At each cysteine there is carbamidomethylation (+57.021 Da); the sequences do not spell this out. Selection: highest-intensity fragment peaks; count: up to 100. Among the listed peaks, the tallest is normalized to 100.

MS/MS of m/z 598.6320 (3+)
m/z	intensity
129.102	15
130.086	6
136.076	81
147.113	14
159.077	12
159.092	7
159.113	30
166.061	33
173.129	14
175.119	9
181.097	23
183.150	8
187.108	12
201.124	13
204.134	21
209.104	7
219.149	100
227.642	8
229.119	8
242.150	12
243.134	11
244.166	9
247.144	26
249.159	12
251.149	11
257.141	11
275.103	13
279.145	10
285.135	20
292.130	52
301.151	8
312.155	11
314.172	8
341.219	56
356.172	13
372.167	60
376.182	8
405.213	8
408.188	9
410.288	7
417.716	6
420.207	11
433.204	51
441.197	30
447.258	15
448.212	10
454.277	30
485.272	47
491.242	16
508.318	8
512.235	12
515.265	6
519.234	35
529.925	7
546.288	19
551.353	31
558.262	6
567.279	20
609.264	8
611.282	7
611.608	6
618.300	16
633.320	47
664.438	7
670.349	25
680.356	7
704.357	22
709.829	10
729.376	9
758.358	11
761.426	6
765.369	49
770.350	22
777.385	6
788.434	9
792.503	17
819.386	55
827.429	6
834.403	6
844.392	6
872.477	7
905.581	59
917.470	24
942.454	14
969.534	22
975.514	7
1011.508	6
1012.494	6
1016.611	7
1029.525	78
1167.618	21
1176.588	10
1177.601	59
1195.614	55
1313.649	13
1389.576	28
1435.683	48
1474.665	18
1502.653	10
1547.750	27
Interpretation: FVYAHFPIN(deam)ASIGGDGK
Conf.: 99%
Formula: C84H120N20O24
Monoisotopic mass: 1792.8784 Da
Error: -2.4 ppm
Observed mass: 1792.874 Da
Residues the ladder does not order: F1-V2, Y3-A4, P7-I8, G14-D15
Fragment annotation:
mz,ion
129.102,y1-H2O
130.086,y1-NH3
136.076,immonium Y
147.113,y1
187.108,y2-NH3
204.134,y2
219.149,a2
247.144,b2
301.151,y3-H2O
356.172,int AHF
372.167,int YAH
376.182,y4
433.204,y5
515.265,y11++
519.234,int YAHF
546.288,y6
618.300,b5
633.320,y7
704.357,y8
765.369,b6
819.386,y9
975.514,b8
1011.508,y11-H2O
1012.494,y11-NH3
1029.525,y11
1176.588,y12
1313.649,y13
1547.750,y15

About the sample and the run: Sample from Arabidopsis thaliana. The sample: strain: Col-0; material: root; treatment: biotin 150 µM, 1 h; extract: streptavidin pull-down of biotinylated proteins. The peptides result from digestion with trypsin. The measurements were made on Q Exactive HF. Note that fragments of known charge are reported as if singly charged.